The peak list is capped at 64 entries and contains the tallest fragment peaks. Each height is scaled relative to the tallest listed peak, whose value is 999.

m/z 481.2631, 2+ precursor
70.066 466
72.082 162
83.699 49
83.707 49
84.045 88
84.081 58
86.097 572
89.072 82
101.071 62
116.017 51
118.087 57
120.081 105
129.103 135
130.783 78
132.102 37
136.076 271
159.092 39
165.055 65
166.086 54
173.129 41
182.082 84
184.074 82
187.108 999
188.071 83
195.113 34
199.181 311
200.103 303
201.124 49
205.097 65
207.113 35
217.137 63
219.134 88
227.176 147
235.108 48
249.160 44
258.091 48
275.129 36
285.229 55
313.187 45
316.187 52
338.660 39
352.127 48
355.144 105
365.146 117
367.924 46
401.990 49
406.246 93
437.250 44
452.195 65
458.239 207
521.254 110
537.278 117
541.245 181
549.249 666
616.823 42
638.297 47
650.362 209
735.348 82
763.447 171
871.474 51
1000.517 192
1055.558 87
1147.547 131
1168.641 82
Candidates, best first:
#1 LLPPPPC[+57.0215]PA (very strong, 99%)
Mods: carbamidomethylation on C7; Elemental formula: C45H72N10O11S; Calculated mass: 960.5103 Da; Explained intensity: 45%; Bond coverage: 4 of 8; Neutral mass: 960.512 Da
Assignments: immonium P = 70.066, immonium L/I = 86.097, y2 = 187.108, a2 = 199.181, b2 = 227.176, int PPC[+57.0215] = 355.144, int PPPC[+57.0215] = 452.195, y5 = 541.245, int PPPPC[+57.0215] = 549.249, y6 = 638.297, y7 = 735.348

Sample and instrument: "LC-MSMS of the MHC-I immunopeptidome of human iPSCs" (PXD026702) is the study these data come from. The sample was obtained from Homo sapiens. Measurement was carried out with no protease digestion. MS/MS acquired on Q Exactive HF.